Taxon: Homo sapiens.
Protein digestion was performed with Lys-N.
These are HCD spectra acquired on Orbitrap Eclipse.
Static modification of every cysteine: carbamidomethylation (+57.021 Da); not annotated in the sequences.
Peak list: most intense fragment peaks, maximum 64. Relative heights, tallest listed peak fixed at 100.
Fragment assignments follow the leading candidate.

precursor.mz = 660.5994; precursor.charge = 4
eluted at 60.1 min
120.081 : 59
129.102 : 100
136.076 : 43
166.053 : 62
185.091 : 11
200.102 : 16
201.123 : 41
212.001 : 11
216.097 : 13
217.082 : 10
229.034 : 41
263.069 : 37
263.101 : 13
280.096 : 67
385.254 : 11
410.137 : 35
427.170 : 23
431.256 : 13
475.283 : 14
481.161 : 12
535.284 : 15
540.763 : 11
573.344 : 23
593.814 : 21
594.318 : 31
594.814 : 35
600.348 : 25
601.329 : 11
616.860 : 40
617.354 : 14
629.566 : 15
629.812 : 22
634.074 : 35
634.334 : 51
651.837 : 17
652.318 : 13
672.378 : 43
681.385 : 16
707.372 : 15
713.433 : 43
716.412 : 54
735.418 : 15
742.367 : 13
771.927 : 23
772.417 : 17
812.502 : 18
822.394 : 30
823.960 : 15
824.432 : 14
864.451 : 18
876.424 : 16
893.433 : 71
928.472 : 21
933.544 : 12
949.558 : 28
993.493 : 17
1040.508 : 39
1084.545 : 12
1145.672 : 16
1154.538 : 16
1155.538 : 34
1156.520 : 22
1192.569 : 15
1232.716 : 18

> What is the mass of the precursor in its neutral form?
Applying (m/z − 1.00728) × 4 yields 2638.368 Da.

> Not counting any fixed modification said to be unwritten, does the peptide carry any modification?
Modifications to report: none.

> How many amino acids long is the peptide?
It has 24 residues.

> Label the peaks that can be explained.
385.254 → y3 +PIR
600.348 → y5 +SQ
713.433 → y6 +L
812.502 → y7 +V
949.558 → y8 +H
475.283 → y8 2+
1145.672 → y10 +PV
573.344 → y10 2+
1232.716 → y11 +S
616.860 → y11 2+
716.412 → y13 2+ +AQ
823.960 → y15 2+ +SQ
535.284 → b5
864.451 → b8 +VTE
993.493 → b9 +E
540.763 → b10 2+ +S
672.378 → y12-NH3 2+
771.927 → y14-NH3 2+
136.076 → Imm-Y

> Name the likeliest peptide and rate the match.
1. KSVYGVTEESQAQSPVHVLSQPIR [confident]

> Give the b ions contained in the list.
b5, b8, b9 and b10.

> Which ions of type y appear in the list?
y3, y5, y6, y7, y8, y10, y11, y13 and y15.

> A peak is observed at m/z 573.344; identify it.
m/z 573.344 is due to y10 2+, that is, the last 10 residues (PVHVLSQPIR), charge 2+.

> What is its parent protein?
Regulator of G-protein signaling 6 (RGS6, P49758), residues 231 to 254.